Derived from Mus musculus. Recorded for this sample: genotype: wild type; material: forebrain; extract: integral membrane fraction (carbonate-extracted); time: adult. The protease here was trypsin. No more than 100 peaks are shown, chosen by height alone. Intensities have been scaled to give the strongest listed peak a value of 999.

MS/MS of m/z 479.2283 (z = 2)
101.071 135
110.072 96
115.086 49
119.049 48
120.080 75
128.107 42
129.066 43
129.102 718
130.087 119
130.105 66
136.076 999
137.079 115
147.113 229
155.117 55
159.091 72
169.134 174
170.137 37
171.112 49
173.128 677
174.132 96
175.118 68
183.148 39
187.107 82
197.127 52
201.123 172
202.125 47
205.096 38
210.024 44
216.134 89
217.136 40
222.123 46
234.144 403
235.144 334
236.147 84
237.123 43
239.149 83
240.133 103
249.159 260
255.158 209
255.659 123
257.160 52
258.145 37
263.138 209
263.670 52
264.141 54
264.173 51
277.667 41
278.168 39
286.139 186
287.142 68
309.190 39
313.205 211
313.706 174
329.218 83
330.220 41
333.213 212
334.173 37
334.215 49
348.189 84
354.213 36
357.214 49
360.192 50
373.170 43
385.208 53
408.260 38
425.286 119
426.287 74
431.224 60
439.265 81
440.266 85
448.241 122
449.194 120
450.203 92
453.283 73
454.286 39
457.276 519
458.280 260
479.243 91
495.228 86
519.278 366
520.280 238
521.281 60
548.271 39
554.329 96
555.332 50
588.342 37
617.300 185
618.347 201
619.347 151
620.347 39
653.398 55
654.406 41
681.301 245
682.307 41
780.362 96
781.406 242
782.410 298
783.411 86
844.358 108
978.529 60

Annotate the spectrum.
147.113: y1, 234.144: y2, 348.189: y3, 495.228: y4, 681.301: y5, 844.358: y6, 129.102: y1-H2O, 130.087: y1-NH3, 216.134: y2-H2O, 431.224: y4-CH4SO, 617.300: y5-CH4SO, 780.362: y6-CH4SO, 249.159: a2, 136.076: imm Y, 159.091: imm W, 130.105: y1-H2O isotope, 137.079: imm Y isotope, 682.307: y5 isotope

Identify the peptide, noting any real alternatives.
IYWM(ox)NSK - 0.99
Likely co-fragmented peptide: TVKQPVYVADVSK (3+), giving 201.123: b2, 329.218: b3, 333.213: y3, 448.241: y4, 457.276: b4, 519.278: y5, 554.329: b5, 618.347: y6, 653.398: b6, 781.406: y7